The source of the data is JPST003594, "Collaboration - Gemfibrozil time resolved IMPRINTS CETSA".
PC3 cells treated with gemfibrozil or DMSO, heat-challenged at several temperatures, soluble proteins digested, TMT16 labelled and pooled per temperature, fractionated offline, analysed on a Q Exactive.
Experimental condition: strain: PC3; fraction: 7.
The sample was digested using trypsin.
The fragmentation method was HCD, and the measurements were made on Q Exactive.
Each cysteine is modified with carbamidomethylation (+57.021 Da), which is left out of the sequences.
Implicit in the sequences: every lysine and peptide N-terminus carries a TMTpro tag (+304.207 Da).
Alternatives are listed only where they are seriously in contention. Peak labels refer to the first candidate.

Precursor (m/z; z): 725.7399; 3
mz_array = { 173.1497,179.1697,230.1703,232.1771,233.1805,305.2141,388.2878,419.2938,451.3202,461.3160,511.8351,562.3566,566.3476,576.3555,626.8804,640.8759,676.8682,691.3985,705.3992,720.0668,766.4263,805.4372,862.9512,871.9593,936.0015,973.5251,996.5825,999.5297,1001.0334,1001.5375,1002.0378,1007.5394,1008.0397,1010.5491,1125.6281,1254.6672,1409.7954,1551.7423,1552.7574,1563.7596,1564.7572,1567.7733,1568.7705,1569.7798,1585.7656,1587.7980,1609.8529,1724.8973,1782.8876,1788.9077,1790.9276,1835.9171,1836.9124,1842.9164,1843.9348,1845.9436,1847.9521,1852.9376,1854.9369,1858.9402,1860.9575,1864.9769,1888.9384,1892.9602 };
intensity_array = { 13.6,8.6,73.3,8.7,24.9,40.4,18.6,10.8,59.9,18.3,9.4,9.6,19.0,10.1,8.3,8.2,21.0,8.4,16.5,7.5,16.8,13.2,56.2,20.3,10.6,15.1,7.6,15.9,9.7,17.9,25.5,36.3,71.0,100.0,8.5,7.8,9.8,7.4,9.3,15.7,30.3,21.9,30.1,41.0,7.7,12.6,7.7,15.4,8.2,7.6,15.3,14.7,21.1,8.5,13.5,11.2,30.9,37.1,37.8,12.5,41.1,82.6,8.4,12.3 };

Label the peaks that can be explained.
* 451.3202 = y1+ +K
* 566.3476 = y2+ +D
* 766.4263 = y4+ +AE
* 461.3160 = b1+ +R
* 511.8351 = b3++ +KE
* 576.3555 = b4++ +E
* 640.8759 = b5++ +E
* 1409.7954 = b6+ +E
* 705.3992 = b6++
* 805.4372 = b8++ +AE
* 1724.8973 = b9+ +D
* 862.9512 = b9++
* 720.0668 = p-NH3+++
* 305.2141 = tag ion

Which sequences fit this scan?
1. RKEEEEAEDK, probability 99%

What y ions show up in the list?
y1, y2 and y4.

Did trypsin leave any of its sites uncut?
Yes, 2: after R1 and K2.

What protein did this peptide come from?
Calreticulin (CALR, P27797), residues 376 to 385.

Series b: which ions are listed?
b1, b3, b4, b5, b6, b8 and b9.